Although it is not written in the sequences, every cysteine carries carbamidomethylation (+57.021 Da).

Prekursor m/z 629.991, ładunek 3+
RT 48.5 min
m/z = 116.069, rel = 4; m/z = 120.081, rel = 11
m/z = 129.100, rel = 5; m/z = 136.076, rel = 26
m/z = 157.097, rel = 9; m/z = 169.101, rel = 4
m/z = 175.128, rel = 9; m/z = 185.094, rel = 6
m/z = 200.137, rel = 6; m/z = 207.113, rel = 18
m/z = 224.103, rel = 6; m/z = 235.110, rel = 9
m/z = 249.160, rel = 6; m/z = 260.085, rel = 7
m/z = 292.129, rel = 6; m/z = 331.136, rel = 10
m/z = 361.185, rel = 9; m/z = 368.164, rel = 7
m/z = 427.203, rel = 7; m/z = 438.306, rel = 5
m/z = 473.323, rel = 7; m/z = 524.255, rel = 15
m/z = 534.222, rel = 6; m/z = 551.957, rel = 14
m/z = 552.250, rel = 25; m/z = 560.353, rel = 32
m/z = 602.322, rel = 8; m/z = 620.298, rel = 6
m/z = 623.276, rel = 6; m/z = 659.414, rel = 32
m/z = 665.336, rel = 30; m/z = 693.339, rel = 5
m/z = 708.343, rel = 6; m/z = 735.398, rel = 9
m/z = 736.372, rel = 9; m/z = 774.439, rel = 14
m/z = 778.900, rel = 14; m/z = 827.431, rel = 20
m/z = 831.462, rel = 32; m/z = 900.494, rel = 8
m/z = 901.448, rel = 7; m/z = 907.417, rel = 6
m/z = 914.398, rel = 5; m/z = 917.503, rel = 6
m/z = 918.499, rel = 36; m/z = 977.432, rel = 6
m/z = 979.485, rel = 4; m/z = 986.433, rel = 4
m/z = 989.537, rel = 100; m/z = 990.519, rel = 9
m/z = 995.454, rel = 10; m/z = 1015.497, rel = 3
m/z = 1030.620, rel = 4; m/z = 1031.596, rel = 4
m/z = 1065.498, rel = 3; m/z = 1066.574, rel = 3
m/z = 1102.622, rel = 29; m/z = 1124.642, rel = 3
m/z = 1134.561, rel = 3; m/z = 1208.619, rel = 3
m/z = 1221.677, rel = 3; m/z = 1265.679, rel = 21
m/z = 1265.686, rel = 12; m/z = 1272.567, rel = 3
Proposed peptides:
* YAPSGFYIASGDVSGKIR, 99%
Molecular formula: C86H130N22O26
Calculated mass: 1886.9527 Da
Intensity explained: 60%
Bond coverage: 12 of 17
Residues whose order the peaks leave open: Y1-A2, G5-F6, G15-R18
What each peak is:
m/z = 116.069, rel = 4, ion = n/a; m/z = 120.081, rel = 11, ion = immonium F
m/z = 129.100, rel = 5, ion = n/a; m/z = 136.076, rel = 26, ion = immonium Y
m/z = 157.097, rel = 9, ion = internal PS-CO; m/z = 169.101, rel = 4, ion = n/a
m/z = 175.128, rel = 9, ion = n/a; m/z = 185.094, rel = 6, ion = internal PS
m/z = 200.137, rel = 6, ion = y3-NH3++; m/z = 207.113, rel = 18, ion = a2
m/z = 224.103, rel = 6, ion = n/a; m/z = 235.110, rel = 9, ion = b2
m/z = 249.160, rel = 6, ion = n/a; m/z = 260.085, rel = 7, ion = n/a
m/z = 292.129, rel = 6, ion = internal SGF; m/z = 331.136, rel = 10, ion = n/a
m/z = 361.185, rel = 9, ion = n/a; m/z = 368.164, rel = 7, ion = n/a
m/z = 427.203, rel = 7, ion = n/a; m/z = 438.306, rel = 5, ion = n/a
m/z = 473.323, rel = 7, ion = y4; m/z = 524.255, rel = 15, ion = n/a
m/z = 534.222, rel = 6, ion = n/a; m/z = 551.957, rel = 14, ion = y16+++
m/z = 552.250, rel = 25, ion = n/a; m/z = 560.353, rel = 32, ion = y5
m/z = 602.322, rel = 8, ion = n/a; m/z = 620.298, rel = 6, ion = n/a
m/z = 623.276, rel = 6, ion = b6; m/z = 659.414, rel = 32, ion = y6
m/z = 665.336, rel = 30, ion = n/a; m/z = 693.339, rel = 5, ion = n/a
m/z = 708.343, rel = 6, ion = n/a; m/z = 735.398, rel = 9, ion = y14++
m/z = 736.372, rel = 9, ion = n/a; m/z = 774.439, rel = 14, ion = y7
m/z = 778.900, rel = 14, ion = y15++; m/z = 827.431, rel = 20, ion = y16++
m/z = 831.462, rel = 32, ion = y8; m/z = 900.494, rel = 8, ion = y9-H2O
m/z = 901.448, rel = 7, ion = n/a; m/z = 907.417, rel = 6, ion = n/a
m/z = 914.398, rel = 5, ion = n/a; m/z = 917.503, rel = 6, ion = n/a
m/z = 918.499, rel = 36, ion = y9; m/z = 977.432, rel = 6, ion = n/a
m/z = 979.485, rel = 4, ion = n/a; m/z = 986.433, rel = 4, ion = n/a
m/z = 989.537, rel = 100, ion = y10; m/z = 990.519, rel = 9, ion = n/a
m/z = 995.454, rel = 10, ion = n/a; m/z = 1015.497, rel = 3, ion = n/a
m/z = 1030.620, rel = 4, ion = n/a; m/z = 1031.596, rel = 4, ion = n/a
m/z = 1065.498, rel = 3, ion = n/a; m/z = 1066.574, rel = 3, ion = n/a
m/z = 1102.622, rel = 29, ion = y11; m/z = 1124.642, rel = 3, ion = n/a
m/z = 1134.561, rel = 3, ion = n/a; m/z = 1208.619, rel = 3, ion = n/a
m/z = 1221.677, rel = 3, ion = n/a; m/z = 1265.679, rel = 21, ion = n/a
m/z = 1265.686, rel = 12, ion = y12; m/z = 1272.567, rel = 3, ion = n/a

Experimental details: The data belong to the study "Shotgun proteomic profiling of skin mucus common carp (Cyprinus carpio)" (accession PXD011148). The specimen is from Cyprinus carpio. Enzyme: trypsin. Spectra from TripleTOF 5600.